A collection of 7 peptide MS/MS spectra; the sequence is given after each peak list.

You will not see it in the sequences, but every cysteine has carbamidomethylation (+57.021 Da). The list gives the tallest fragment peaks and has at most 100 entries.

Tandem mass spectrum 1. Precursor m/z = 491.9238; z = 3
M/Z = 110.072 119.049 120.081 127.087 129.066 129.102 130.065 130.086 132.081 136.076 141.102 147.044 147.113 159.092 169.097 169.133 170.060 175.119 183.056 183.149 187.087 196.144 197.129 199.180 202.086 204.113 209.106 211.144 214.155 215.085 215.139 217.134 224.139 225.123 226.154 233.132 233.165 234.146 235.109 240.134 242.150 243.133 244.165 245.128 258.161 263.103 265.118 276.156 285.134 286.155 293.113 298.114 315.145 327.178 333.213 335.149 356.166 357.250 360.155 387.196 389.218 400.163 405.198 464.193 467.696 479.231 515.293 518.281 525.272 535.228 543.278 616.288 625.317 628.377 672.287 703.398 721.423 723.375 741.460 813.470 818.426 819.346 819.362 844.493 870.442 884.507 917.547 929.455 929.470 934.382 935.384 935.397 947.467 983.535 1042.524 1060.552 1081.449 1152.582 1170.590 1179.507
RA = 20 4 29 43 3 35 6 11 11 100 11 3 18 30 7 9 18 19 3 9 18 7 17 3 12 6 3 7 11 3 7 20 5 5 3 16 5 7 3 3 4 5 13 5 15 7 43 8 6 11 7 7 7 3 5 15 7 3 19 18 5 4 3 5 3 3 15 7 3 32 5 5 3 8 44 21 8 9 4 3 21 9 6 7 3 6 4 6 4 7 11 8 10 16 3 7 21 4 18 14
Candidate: VWQLEN[Deamidated]GKLEEK (98%)
Formula: C66H104N16O22
Theoretical neutral mass: 1472.7511 Da
Share of listed intensity explained: 19%
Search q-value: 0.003
Neutral mass: 1472.750 Da
Interpreted peaks: 147.11 is y1, 276.16 is y2, 405.20 is y3, 518.28 is y4, 703.40 is y6, 818.43 is y7, 947.47 is y8, 1060.55 is y9, 286.16 is b2, 129.10 is y1-H2O, 130.09 is y1-NH3, 929.46 is y8-H2O, 1170.59 is y10-H2O, 258.16 is a2, 159.09 is W immonium

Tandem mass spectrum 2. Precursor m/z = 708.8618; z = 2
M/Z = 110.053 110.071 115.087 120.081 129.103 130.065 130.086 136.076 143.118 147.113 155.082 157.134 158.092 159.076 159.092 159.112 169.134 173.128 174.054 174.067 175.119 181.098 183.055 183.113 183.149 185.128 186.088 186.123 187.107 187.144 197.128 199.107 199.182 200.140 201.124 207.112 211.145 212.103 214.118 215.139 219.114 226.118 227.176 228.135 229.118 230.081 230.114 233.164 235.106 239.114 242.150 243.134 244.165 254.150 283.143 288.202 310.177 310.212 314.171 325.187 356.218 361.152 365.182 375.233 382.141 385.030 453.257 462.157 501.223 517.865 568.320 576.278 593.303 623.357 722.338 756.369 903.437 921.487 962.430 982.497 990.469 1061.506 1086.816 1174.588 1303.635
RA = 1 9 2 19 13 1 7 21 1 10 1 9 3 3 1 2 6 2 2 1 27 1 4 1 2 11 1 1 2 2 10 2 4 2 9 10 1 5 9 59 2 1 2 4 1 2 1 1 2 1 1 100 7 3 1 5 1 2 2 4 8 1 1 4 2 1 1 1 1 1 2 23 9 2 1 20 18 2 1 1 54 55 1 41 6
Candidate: IEIASFYW[Dioxidation]SLR (90%)
Formula: C67H97N15O19
Theoretical neutral mass: 1415.7085 Da
Share of listed intensity explained: 77%
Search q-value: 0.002
Neutral mass: 1415.709 Da
Interpreted peaks: 175.12 is y1, 288.20 is y2, 375.23 is y3, 593.30 is y4, 756.37 is y5, 903.44 is y6, 990.47 is y7, 1061.51 is y8, 1174.59 is y9, 1303.64 is y10, 243.13 is b2, 356.22 is b3, 158.09 is y1-NH3, 576.28 is y4-NH3, 215.14 is a2, 157.13 is int(IA-CO), 159.08 is int(AS), 173.13 is int(SL-CO), 183.11 is int(SL-H2O), 185.13 is int(IA), 201.12 is int(SL), 207.11 is int(SF-CO), 235.11 is int(SF), 314.17 is int(EIA), 382.14 is int(YW[Dioxidation]), 120.08 is F immonium, 136.08 is Y immonium, 159.09 is W immonium

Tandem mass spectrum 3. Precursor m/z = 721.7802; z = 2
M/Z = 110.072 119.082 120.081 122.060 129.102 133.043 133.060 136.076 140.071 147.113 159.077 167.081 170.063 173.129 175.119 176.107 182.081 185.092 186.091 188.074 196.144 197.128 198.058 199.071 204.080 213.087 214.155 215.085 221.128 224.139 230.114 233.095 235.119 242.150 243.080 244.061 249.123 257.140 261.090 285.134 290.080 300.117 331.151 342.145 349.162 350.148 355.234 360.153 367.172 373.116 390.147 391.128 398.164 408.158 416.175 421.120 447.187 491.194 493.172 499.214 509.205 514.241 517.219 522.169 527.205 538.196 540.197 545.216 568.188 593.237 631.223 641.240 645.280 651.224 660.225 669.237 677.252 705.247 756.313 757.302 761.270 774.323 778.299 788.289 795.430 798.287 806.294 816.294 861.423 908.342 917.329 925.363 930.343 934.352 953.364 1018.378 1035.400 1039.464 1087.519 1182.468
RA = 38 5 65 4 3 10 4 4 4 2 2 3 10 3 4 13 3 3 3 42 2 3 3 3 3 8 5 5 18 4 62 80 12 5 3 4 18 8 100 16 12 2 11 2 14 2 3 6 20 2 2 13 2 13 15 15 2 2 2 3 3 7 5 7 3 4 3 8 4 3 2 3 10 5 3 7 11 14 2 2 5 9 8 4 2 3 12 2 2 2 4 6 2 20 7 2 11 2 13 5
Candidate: MEFTCEMFHPN (99%)
Formula: C62H87N15O19S3
Theoretical neutral mass: 1441.5465 Da
Share of listed intensity explained: 70%
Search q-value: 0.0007
Neutral mass: 1441.546 Da
Interpreted peaks: 133.06 is y1, 230.11 is y2, 367.17 is y3, 514.24 is y4, 645.28 is y5, 774.32 is y6, 934.35 is y7, 1035.40 is y8, 1182.47 is y9, 261.09 is b2, 408.16 is b3, 509.21 is b4, 669.24 is b5, 213.09 is y2-NH3, 349.16 is y3-H2O, 350.15 is y3-NH3, 756.31 is y6-H2O, 757.30 is y6-NH3, 917.33 is y7-NH3, 1018.38 is y8-NH3, 243.08 is b2-H2O, 390.15 is b3-H2O, 491.19 is b4-H2O, 651.22 is b5-H2O, 233.10 is a2, 641.24 is a5, 221.13 is int(FT-CO), 235.12 is int(HP), 249.12 is int(FT), 257.14 is int(FH-CO), 285.13 is int(FH), 290.08 is int(CE), 373.12 is int(TCE-H2O), 391.13 is int(TCE), 416.18 is int(MFH), 421.12 is int(CEM), 522.17 is int(TCEM), 538.20 is int(EFTC), 545.22 is int(EMFH), 568.19 is int(CEMF), 110.07 is H immonium, 120.08 is F immonium, 133.04 is C(cam) immonium

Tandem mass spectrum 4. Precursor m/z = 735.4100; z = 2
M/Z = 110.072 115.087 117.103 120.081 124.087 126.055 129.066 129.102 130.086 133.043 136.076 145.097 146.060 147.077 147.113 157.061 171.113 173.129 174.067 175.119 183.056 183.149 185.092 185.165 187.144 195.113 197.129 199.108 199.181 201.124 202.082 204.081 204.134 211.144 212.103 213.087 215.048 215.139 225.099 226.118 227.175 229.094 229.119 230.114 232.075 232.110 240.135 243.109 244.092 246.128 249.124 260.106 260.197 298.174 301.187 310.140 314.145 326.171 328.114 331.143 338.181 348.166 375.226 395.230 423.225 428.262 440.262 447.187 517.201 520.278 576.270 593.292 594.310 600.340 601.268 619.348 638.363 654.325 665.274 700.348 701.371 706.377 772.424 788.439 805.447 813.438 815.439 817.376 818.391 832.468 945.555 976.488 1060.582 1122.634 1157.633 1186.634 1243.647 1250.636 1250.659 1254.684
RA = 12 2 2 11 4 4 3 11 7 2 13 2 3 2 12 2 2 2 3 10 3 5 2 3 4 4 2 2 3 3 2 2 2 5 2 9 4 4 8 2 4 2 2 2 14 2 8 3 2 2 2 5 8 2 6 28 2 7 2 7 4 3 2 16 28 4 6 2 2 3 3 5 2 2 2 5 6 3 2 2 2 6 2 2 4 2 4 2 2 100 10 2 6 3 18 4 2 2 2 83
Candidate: LTPPDLPPPTPPAR at M+1 (99%)
Formula: C68H109N17O19
Theoretical neutral mass: 1467.8086 Da
Share of listed intensity explained: 50%
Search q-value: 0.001
Neutral mass: 1468.805 Da (M+1 peak)
Interpreted peaks: 175.12 is y1, 440.26 is y4, 638.36 is y6, 832.47 is y8, 945.56 is y9, 1060.58 is y10, 1157.63 is y11, 1254.68 is y12, 215.14 is b2, 815.44 is y8-NH3, 197.13 is b2-H2O, 619.35 is b6-H2O, 187.14 is a2, 310.14 is int(PPD), 326.17 is int(PDL), 423.23 is int(PPDL), 520.28 is int(PPDLP)

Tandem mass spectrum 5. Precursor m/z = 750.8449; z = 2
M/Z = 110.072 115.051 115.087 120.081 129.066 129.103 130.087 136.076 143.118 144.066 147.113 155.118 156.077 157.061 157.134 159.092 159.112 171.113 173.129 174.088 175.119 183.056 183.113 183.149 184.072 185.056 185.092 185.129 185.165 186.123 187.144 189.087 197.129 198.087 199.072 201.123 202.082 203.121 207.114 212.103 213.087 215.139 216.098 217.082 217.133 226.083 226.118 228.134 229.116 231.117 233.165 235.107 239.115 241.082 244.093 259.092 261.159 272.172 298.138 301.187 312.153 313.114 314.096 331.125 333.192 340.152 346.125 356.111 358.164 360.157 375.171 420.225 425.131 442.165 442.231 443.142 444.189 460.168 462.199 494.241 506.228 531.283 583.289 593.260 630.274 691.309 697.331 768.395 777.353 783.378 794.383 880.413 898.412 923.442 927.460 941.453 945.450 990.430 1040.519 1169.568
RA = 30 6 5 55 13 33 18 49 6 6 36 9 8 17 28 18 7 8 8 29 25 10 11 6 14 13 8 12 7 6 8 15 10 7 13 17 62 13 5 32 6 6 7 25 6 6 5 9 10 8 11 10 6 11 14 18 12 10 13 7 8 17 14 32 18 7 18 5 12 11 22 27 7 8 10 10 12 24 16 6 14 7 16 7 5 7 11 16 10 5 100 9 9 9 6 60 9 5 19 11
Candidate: NSEEVFPNYSWK at M+1 (99%)
Formula: C69H94N16O22
Theoretical neutral mass: 1498.6729 Da
Share of listed intensity explained: 60%
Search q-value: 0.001
Neutral mass: 1499.675 Da (M+1 peak)
Interpreted peaks: 147.11 is y1, 333.19 is y2, 420.23 is y3, 583.29 is y4, 697.33 is y5, 794.38 is y6, 941.45 is y7, 1040.52 is y8, 1169.57 is y9, 202.08 is b2, 331.13 is b3, 460.17 is b4, 129.10 is y1-H2O, 130.09 is y1-NH3, 777.35 is y6-NH3, 923.44 is y7-H2O, 184.07 is b2-H2O, 185.06 is b2-NH3, 313.11 is b3-H2O, 314.10 is b3-NH3, 443.14 is b4-NH3, 174.09 is a2, 189.09 is int(SE-CO), 199.07 is int(SE-H2O), 201.12 is int(EV-CO), 212.10 is int(PN), 217.08 is int(SE), 229.12 is int(EV), 241.08 is int(EE-H2O), 259.09 is int(EE), 340.15 is int(EEV-H2O), 346.13 is int(SEE), 358.16 is int(EEV), 462.20 is int(PNYS), 120.08 is F immonium, 136.08 is Y immonium, 159.09 is W immonium

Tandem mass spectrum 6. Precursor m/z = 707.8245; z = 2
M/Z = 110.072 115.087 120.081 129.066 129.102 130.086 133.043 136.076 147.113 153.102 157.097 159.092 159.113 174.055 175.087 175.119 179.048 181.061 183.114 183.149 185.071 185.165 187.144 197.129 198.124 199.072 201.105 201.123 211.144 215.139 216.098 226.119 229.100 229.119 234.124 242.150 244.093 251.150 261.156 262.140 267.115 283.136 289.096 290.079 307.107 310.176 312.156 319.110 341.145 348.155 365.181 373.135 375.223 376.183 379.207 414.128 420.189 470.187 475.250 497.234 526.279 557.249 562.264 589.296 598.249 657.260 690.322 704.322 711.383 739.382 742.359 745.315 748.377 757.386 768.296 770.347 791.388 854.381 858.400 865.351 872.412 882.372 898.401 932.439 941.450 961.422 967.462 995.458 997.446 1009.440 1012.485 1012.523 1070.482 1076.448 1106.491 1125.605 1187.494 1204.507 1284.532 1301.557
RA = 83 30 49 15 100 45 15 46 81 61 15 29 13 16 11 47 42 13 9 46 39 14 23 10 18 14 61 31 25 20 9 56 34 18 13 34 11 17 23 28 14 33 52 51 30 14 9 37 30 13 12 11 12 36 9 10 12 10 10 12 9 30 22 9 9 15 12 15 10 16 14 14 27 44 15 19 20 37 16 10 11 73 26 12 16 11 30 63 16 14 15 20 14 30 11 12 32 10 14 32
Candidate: LPQDEQFHLQC (99%)
Formula: C61H91N17O20S
Theoretical neutral mass: 1413.6347 Da
Share of listed intensity explained: 30%
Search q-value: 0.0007
Neutral mass: 1413.634 Da
Interpreted peaks: 179.05 is y1, 307.11 is y2, 420.19 is y3, 557.25 is y4, 704.32 is y5, 961.42 is y7, 1076.45 is y8, 1204.51 is y9, 1301.56 is y10, 211.14 is b2, 858.40 is b7, 995.46 is b8, 289.10 is y2-H2O, 290.08 is y2-NH3, 1284.53 is y10-NH3, 183.15 is a2, 967.46 is a8, 341.15 is int(PQD), 373.14 is int(QDE), 379.21 is int(HLQ), 470.19 is int(PQDE), 526.28 is int(QFHL), 598.25 is int(PQDEQ), 745.32 is int(PQDEQF), 110.07 is H immonium, 120.08 is F immonium, 133.04 is C(cam) immonium

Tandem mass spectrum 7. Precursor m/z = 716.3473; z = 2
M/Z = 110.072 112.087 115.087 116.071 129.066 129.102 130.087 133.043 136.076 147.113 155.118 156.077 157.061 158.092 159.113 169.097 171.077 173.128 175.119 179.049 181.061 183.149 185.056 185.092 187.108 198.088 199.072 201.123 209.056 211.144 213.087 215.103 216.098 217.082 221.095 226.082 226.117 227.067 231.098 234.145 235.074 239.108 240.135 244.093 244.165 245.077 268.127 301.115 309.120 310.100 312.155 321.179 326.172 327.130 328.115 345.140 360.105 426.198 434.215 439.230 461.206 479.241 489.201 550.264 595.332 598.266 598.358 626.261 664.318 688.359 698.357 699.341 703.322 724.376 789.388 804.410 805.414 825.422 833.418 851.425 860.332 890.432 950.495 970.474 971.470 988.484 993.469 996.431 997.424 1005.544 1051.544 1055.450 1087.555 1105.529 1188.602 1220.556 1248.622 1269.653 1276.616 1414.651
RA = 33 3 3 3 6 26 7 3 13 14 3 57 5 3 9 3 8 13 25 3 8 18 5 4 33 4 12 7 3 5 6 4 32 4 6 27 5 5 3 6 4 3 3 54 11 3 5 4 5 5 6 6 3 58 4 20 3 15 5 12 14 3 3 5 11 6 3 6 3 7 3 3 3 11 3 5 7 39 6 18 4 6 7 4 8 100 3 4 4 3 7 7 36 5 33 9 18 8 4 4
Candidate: NETVYTERPSVH (99%)
Formula: C61H94N18O22
Theoretical neutral mass: 1430.6790 Da
Share of listed intensity explained: 62%
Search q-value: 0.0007
Neutral mass: 1430.680 Da
Interpreted peaks: 156.08 is y1, 439.23 is y4, 595.33 is y5, 724.38 is y6, 825.42 is y7, 988.48 is y8, 1087.56 is y9, 1188.60 is y10, 244.09 is b2, 345.14 is b3, 993.47 is b8, 1276.62 is b11, 970.47 is y8-H2O, 226.08 is b2-H2O, 227.07 is b2-NH3, 327.13 is b3-H2O, 328.12 is b3-NH3, 426.20 is b4-H2O, 216.10 is a2, 1248.62 is a11, 159.11 is int(SV-CO), 169.10 is int(SV-H2O), 173.13 is int(TV-CO), 185.09 is int(PS), 187.11 is int(SV), 201.12 is int(TV), 213.09 is int(ET-H2O), 231.10 is int(ET), 550.26 is int(YTER), 110.07 is H immonium, 112.09 is R-NH3 immonium, 136.08 is Y immonium

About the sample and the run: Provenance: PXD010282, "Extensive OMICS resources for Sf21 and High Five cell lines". Species in the dataset: Spodoptera frugiperda and Trichoplusia ni. Digestion of the proteins employed trypsin. Note that fragments of known charge are reported as if singly charged.